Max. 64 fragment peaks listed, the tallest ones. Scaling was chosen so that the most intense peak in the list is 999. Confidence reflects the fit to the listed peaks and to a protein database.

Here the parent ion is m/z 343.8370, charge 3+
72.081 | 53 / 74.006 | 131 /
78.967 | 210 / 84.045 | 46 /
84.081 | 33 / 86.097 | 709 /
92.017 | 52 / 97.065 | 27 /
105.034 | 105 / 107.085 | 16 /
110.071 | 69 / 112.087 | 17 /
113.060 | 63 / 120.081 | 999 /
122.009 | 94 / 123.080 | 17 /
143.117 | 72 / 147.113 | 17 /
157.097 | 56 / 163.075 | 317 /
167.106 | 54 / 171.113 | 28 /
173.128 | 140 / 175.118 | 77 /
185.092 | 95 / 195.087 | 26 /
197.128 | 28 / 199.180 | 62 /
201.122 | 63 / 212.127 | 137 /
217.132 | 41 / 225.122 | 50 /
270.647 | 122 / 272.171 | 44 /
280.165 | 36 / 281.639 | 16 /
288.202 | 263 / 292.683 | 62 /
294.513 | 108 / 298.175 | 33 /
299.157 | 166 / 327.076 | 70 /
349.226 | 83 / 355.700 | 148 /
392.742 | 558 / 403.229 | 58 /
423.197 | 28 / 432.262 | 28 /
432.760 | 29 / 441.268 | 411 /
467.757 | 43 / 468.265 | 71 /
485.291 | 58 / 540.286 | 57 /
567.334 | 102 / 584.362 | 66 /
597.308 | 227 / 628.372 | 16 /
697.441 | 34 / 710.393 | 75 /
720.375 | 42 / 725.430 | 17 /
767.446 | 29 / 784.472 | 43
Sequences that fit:
  C[Methylthio]GLLGHDLR (very high)
Mods: methylthio (MMTS) blocking on C1 | Molecular formula: C42H72N14O12S2 | Calculated mass: 1028.4896 Da | Precursor error: -0.4 ppm | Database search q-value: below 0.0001 | Source protein: Probable dolichyl-phosphate-mannose--protein mannosyltransferase 7 (PMT7, Q06644) | Location: 451-459 | Precursor neutral mass: 1028.489 Da
Fragment matches:
  86.097 imm(L/I)
  110.071 imm(H)
  112.087 imm(R-NH3)
  122.009 a1
  175.118 y1
  270.647 y4^2+
  288.202 y2
  299.157 y5^2+
  355.700 y6^2+
  403.229 y3
  423.197 internal LGHD
  540.286 y4
  597.308 y5
  710.393 y6

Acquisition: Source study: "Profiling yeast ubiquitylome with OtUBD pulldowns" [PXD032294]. The sample analysed here came from Saccharomyces cerevisiae. Sample conditions: material: whole cell lysate, affinity pulldown eluate; medium: YPD; time: mid-exponential phase. Digestion: trypsin. Which instrument? Q Exactive.